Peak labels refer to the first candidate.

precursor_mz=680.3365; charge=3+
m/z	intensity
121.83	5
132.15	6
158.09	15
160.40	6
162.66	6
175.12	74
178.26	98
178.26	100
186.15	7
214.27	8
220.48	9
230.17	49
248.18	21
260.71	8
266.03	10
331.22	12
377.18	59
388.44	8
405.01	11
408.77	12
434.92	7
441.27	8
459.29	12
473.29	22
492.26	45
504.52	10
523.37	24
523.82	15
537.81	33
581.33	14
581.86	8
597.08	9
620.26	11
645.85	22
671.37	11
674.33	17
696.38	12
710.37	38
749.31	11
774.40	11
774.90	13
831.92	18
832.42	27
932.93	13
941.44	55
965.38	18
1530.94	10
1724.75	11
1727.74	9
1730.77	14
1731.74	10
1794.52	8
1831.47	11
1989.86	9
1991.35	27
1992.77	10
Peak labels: y1 175.12 | y3 377.18 | y5 620.26 | y6 749.31 | y8 965.38 | b1 331.22 | b3++ 408.77 | b4++ 473.29 | b5++ 537.81 | b6++ 581.33 | b7++ 645.85 | b8++ 710.37 | b9++ 774.40 | b10++ 831.92 | y1-NH3 158.09 | precursor-H2O+++ 674.33 | cleaved tag 230.17 | b9++ isotope 774.90 | b10++ isotope 832.42
Shortlist:
- [+229.1629]-TK[+229.1629]QEESEEQDSDR: 99%
Precursor mass error: +1.0 ppm
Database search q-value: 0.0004
Observed mass: 2037.988 Da

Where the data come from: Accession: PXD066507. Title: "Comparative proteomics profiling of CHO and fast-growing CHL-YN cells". The sample was sourced from Cricetulus griseus. The study compares the proteomes of antibody-producing Chinese hamster lung (CHL-YN) cells, antibody-producing CHO-K1 cells and Chinese hamster lung tissue. The aim is to find which features of the fast-growing CHL-YN host come from the tissue and which are unique to the cell line. Biological triplicates of each group were TMT10plex-labelled, pooled and fractionated into 24 fractions, so each run holds all groups. Experimental condition: tmt channels: CHO-K1-IgG cells, CHL-YN-IgG cells, lung tissue (triplicates); fraction: 23. Digestion: trypsin. Fragmentation by HCD; spectra measured on Orbitrap Fusion Lumos.